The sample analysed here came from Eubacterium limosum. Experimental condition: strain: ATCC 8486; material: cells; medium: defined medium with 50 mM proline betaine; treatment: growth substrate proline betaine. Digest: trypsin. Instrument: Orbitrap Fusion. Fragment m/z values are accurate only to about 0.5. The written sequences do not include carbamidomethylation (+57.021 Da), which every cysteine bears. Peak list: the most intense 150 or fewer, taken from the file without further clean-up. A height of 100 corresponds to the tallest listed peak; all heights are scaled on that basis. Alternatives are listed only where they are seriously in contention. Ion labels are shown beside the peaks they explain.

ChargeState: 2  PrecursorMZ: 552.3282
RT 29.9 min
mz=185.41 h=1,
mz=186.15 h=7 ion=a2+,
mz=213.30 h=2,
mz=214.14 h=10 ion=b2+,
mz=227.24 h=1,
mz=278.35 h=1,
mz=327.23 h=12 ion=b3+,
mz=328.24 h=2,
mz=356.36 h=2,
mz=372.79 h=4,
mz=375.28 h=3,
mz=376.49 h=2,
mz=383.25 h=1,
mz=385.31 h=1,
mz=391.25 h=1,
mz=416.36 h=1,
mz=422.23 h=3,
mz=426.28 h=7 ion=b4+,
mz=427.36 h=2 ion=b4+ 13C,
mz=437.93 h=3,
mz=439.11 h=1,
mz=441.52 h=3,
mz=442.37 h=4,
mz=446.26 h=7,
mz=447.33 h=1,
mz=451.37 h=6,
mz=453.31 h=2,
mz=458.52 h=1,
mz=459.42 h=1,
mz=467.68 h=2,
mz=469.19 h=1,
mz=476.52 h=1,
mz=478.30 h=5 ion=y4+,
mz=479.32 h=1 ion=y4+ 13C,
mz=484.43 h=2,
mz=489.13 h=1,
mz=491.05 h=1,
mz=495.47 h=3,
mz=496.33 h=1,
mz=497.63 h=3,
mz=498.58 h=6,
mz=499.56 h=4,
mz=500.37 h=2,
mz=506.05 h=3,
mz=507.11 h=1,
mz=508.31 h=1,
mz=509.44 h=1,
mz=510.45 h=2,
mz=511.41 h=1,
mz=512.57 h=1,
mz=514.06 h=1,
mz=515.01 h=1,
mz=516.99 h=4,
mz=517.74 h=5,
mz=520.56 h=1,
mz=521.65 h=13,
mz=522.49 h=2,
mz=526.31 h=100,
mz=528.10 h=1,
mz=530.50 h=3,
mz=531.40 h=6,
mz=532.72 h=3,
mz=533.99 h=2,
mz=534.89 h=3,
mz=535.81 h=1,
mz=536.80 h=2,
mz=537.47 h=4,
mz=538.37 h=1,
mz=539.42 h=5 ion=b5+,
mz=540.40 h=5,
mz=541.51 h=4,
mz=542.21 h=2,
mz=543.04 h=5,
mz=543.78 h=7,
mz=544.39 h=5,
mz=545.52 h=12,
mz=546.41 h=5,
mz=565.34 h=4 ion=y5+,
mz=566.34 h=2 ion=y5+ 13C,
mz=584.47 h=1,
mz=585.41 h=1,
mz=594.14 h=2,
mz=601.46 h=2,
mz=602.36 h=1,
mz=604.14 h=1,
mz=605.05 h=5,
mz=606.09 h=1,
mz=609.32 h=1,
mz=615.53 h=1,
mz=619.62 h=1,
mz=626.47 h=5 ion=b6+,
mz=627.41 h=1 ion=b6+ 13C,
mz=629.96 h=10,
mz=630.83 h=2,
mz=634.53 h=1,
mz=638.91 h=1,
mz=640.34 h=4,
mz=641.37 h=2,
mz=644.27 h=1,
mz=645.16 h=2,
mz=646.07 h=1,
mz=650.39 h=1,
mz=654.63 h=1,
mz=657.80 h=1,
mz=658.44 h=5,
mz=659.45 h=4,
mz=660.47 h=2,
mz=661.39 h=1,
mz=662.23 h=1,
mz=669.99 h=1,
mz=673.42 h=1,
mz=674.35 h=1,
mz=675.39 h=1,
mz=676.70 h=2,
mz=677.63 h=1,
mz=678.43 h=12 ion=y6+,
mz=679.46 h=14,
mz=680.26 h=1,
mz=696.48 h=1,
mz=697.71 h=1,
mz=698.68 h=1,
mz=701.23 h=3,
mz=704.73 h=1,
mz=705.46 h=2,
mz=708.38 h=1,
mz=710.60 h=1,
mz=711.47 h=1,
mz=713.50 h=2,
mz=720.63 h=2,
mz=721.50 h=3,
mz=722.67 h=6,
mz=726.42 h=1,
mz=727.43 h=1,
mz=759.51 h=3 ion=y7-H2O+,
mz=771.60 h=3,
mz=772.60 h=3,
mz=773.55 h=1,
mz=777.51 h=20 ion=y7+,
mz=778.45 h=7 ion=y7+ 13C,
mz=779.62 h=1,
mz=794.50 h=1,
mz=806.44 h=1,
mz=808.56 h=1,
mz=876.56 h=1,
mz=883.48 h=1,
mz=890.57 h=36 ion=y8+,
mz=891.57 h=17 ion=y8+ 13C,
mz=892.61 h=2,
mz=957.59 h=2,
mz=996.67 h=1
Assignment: NVIVISSIMK (prob. 99%)
Formula: C49H90N12O14S; Calculated mass: 1102.6420 Da; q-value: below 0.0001